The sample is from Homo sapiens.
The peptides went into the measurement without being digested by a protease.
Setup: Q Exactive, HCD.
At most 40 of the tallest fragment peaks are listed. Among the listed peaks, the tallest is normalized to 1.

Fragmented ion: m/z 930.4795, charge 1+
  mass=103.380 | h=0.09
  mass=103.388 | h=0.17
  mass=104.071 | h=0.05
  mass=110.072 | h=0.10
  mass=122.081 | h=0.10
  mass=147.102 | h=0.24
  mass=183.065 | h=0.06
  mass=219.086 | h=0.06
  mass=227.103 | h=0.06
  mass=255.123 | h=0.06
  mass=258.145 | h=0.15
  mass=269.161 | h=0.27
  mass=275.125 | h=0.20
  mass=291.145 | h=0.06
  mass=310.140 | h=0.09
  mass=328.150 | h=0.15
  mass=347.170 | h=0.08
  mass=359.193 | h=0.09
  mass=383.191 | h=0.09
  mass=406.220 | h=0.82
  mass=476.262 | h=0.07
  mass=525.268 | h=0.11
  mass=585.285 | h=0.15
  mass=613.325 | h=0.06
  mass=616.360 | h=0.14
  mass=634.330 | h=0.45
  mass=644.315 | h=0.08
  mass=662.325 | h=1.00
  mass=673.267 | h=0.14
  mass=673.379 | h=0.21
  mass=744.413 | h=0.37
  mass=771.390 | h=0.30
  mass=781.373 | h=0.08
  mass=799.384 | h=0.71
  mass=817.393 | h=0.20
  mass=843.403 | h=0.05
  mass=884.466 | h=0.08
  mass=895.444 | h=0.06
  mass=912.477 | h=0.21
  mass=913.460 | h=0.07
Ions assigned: imm(H) 110.072, y2 269.161, int. HH 275.125, y3 406.220, b6 525.268, y5 616.360, a7 634.330, b7-H2O 644.315, b7 662.325, y6 673.379, y7 744.413, a8 771.390, b8-H2O 781.373, b8 799.384, prec-H2O 912.477, prec-NH3 913.460
Assignment: GEAGPIHHL
How sure: very high
PTMs: none
Theoretical neutral mass: 929.4719 Da
Precursor mass error: +0.3 ppm
Explained intensity: 68%
Bond coverage: 6 of 8
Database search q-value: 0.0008
Protein: AMP deaminase 2 (AMPD2, Q01433)
Position in protein: 635-643
Taxon: Homo sapiens
Neutral mass: 929.472 Da
Order not shown by the fragments: G1-E2, P5-I6